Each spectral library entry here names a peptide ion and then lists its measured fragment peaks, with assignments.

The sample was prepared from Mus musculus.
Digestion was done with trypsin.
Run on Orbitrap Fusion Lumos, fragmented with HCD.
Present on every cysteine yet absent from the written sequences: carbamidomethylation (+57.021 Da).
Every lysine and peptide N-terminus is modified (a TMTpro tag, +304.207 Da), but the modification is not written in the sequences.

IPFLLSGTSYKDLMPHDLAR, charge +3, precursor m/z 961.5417
110.071 4 immonium H
120.081 6 immonium F
136.075 5 immonium Y
173.149 4
175.119 17 y1
178.261 19
217.134 10 int PF-CO
230.171 19
232.177 5
245.129 20 int PF
246.156 4 y2
248.194 3
304.230 5
305.215 44 cleaved tag
323.224 7
348.257 5
358.213 18 int PFL
359.240 31 y3
388.288 3
389.300 7
390.304 56 a1
404.283 12
417.297 10
418.299 100 b1
451.320 6
457.241 3 y4-NH3
474.269 6 y4
475.321 10
588.404 6
589.408 9
662.419 8 b3
689.452 3
690.455 7
691.353 5 y6-NH3
708.379 40 y6
746.471 5
747.476 12
750.419 3 y10 2+
775.508 6 b4
832.568 7
839.419 12 y7
860.561 24
875.467 4 y12 2+
917.584 7
933.614 7
943.598 5
952.504 40 y8
966.062 6 b12 2+
998.016 6 y15 2+
1054.570 5 y16 2+
1067.532 11 y9
1088.122 4 b14 2+
1111.104 4 y17 2+
1184.639 4 y18 2+
1224.158 3 y19-H2O 2+
1233.163 40 y19 2+
1361.740 4
1364.248 5
1513.828 7
1626.908 5
1749.920 4 y12
1757.947 4
1907.988 4 y14
1995.024 5 y15
Confidence: 0.99

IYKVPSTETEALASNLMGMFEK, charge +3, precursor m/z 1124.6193
120.081 5 immonium F
178.254 5
178.263 65
230.170 40
305.214 42 cleaved tag
315.169 6 int SNL
323.225 7
388.287 24
390.304 19 a1
418.298 51 b1
451.320 67 y1
498.219 5
507.336 37 b3 2+
542.869 15
556.369 8
556.869 51 b4 2+
562.353 9 y2-H2O
580.362 46 y2
596.375 6 int YK
598.389 7
648.912 9 b6 2+
695.444 9 int YKV
699.434 7 b7 2+
716.311 7
727.431 52 y3
749.961 6
754.954 6 b8-H2O 2+
763.955 23 b8 2+
800.489 7
805.977 5
814.483 19 b9 2+
858.471 18 y4
859.553 5
865.004 13
869.999 13 b10-H2O 2+
879.003 84 b10 2+
900.526 11
905.522 6 b11-H2O 2+
914.022 8
914.521 100 b11 2+
915.494 67 y5
952.597 7
955.603 9
956.613 12
957.064 7
958.615 13
971.066 37 b12 2+
985.667 10 a3
1006.578 26 b13 2+
1012.662 5
1013.662 41 b3
1041.086 7 b14-H2O 2+
1046.532 39 y6
1050.605 5
1084.735 8 a4
1107.117 8 b15 2+
1112.732 47 b4
1159.618 11 y7
1273.666 7 y8
1360.694 9 y9
1361.691 10 y9 isotope
1431.733 8 y10
1673.907 6
1758.019 6
Confidence: 0.99